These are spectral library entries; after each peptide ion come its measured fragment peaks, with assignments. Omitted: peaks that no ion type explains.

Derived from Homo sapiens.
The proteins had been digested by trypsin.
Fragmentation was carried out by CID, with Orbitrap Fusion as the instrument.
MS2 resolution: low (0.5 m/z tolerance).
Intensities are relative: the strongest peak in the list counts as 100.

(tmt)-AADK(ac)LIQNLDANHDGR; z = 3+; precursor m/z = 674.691
232.23;20% <y2>
329.39;15% <b4^2>
385.87;18% <b5^2>
442.22;14% <b6^2>
484.12;12% <y4>
487.24;15% <b3>
554.50;16% <b8-H2O^2>
563.35;22% <b8^2>
598.33;15% <y5>
619.94;100% <b9^2>
627.23;13% <y11^2>
770.52;94% <b5>
771.67;16% <b5 13C>
784.36;55% <y7>
785.54;14% <y7 13C>
883.50;48% <b6>
896.11;87% <b14^2>
897.48;21% <y8>
1011.56;39% <y9 or b7>
1122.45;13% <y10-NH3>
1139.62;19% <y10>
Confidence: confident

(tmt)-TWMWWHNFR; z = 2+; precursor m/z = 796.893
517.29;27% <b2>
573.30;39% <y4>
648.27;69% <b3>
788.05;100% <precursor-H2O^2>
834.40;81% <b4>
945.41;81% <y6>
1020.46;54% <b5>
1076.47;49% <y7>
1157.64;28% <b6>
1262.67;65% <y8>
Confidence: confident